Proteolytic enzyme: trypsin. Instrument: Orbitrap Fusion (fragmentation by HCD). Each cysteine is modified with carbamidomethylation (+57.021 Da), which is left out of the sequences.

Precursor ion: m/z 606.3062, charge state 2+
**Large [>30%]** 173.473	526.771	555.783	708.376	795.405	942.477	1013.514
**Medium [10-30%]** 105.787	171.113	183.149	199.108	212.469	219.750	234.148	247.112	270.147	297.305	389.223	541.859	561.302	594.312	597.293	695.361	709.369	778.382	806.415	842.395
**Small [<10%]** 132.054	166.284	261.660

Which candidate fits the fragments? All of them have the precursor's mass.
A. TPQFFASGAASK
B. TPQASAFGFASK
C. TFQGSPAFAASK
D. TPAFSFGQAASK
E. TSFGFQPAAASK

D fits best. Count the b and y ions that match: 4 for A, 4 for B, 2 for C, 9 for D and 2 for E.

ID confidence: 99%
Fragment assignments: 234.148 is y2, 561.302 is y6, 708.376 is y7, 795.405 is y8, 942.477 is y9, 1013.514 is y10, 555.783 is y11 2+, 199.108 is b2, 270.147 is b3, 778.382 is y8-NH3, 171.113 is a2, 597.293 is prec-H2O 2+